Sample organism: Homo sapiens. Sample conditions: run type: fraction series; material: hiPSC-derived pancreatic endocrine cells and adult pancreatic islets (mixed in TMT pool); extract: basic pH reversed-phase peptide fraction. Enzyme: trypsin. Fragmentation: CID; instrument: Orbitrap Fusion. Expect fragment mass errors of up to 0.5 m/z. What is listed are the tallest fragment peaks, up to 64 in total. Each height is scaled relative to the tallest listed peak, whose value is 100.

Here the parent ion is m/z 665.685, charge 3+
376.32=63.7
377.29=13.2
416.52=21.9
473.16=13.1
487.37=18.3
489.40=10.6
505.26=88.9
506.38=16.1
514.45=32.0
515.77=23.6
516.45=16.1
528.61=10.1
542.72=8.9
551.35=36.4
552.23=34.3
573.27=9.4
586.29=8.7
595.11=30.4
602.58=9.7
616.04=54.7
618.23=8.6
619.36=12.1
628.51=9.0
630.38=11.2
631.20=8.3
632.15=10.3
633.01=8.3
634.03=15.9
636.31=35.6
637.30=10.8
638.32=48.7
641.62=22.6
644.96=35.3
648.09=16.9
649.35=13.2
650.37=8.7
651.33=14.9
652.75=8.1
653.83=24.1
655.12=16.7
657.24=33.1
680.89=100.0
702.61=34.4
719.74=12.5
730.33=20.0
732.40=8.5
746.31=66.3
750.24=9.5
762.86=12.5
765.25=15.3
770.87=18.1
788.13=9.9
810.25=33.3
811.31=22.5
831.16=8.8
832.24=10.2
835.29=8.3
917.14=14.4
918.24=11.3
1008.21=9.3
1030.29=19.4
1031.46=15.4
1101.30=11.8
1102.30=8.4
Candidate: (tmt)-TEISGAEIAEEMEK(tmt) (near certain, 99%)
Calculated monoisotopic mass: 1994.0284 Da
Share of listed intensity explained: 34%
Bond coverage: 7 of 13
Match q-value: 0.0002
Organism: Homo sapiens
Precursor neutral mass: 1994.033 Da
Order taken from the database: T1-I3, S4-I8
Peak assignments:
376.32	y1
377.29	y1 iso1
505.26	y2
506.38	y2 iso1
515.77	b8(2+)
551.35	b9(2+)
573.27	b3
616.04	b10(2+)
636.31	y3
637.30	y3 iso1
746.31	b12(2+)
765.25	y4
810.25	b13(2+)